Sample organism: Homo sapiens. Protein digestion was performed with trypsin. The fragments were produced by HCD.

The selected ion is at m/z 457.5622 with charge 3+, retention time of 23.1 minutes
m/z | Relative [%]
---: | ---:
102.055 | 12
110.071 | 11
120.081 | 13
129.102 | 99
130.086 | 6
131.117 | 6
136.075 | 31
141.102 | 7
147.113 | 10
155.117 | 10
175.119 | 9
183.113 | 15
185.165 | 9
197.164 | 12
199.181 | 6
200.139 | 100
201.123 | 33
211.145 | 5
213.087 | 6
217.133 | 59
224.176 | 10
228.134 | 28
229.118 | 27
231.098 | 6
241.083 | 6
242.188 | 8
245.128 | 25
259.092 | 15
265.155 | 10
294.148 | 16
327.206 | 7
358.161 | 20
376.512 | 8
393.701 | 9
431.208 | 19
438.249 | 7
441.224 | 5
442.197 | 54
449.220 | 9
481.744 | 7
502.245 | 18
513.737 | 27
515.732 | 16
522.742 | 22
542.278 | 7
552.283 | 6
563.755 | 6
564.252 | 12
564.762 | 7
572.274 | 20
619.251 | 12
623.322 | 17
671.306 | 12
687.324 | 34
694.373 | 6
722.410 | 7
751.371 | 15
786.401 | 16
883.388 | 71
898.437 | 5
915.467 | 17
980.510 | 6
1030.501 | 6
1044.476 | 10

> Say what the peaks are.
102.055 immonium E | 110.071 immonium H | 129.102 y1-H2O | 130.086 y1-NH3 | 147.113 y1 | 200.139 a2 | 228.134 b2 | 294.148 y2 | 327.206 b3 | 358.161 VEE internal | 393.701 y7^2 | 431.208 y3 | 438.249 y4-CH4SO | 449.220 y8-H2O^2 | 502.245 y4 | 513.737 y9-H2O^2 | 522.742 y9^2 | 572.274 y10^2 | 623.322 y6-CH4SO | 687.324 y6 | 786.401 y7 | 1044.476 y9

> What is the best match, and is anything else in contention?
  NLVEEVNAAHM[+15.9949]K, probability 99%

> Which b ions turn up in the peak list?
b2 and b3.